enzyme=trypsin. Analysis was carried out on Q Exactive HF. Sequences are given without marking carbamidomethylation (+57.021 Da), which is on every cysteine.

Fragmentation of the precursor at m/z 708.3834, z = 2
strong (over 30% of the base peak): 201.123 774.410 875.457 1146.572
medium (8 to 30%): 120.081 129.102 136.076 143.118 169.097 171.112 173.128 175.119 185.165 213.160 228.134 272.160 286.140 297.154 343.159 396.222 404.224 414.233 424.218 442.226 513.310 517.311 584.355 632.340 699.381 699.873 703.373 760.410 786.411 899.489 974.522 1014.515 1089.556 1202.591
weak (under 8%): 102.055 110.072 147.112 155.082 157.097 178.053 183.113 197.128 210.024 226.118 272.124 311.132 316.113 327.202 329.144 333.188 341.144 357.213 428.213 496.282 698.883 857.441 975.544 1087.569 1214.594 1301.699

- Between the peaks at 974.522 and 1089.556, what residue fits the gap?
  For a gap of 115.034, the match is aspartate (D), with residue mass 115.027.

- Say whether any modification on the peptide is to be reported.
  No, there is none to report.

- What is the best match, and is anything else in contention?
  VGIGDVTAADIASAR
Probability correct: 99%

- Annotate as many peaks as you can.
  a_2 (129.102), int. GI-CO (143.118), b_2 (157.097), int. GI (171.112), int. VT-CO (173.128), y_1 (175.119), int. VT-H2O (183.113), int. VT (201.123), int. GIG (228.134), int. GDV (272.124), int. VTA (272.160), int. IGD (286.140), b_4 (327.202), y_3 (333.188), int. GIGD (343.159), y_4 (404.224), a_5 (414.233), b_5-H2O (424.218), b_5 (442.226), y_5 (517.311), y_6 (632.340), precursor-H2O²⁺ (699.381), precursor-NH3²⁺ (699.873), y_7 (703.373), y_8 (774.410), y_9-H2O (857.441), y_9 (875.457), y_10 (974.522), y_11 (1089.556), y_12 (1146.572)